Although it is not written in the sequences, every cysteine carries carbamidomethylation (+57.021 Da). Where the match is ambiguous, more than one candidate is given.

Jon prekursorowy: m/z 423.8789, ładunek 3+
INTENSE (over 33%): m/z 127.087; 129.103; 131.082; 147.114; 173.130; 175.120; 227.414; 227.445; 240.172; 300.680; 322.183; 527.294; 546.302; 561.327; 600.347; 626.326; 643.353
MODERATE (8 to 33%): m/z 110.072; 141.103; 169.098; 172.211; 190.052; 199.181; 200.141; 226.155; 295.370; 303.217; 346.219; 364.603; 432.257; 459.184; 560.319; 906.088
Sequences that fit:
1. SAQDGPAPAEK[+43.0058]R: 40%
Observed mass: 1268.615 Da
What each peak is: {"175.120": "y1", "346.219": "y2", "546.302": "y4", "643.353": "y5", "322.183": "y5++", "459.184": "b5", "626.326": "y5-NH3", "131.082": "a2"}

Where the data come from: The sample under study is from Homo sapiens. Experimental condition: strain: HEK293T; material: cells; genotype: nuclear polyG-EGFP overexpression; treatment: transfection with polyG-EGFP plasmid; time: 48 hours post transfection; extract: purified sarcosyl-insoluble inclusion fraction. Digested with trypsin. Note that the data were acquired on timsTOF Pro with HCD fragmentation.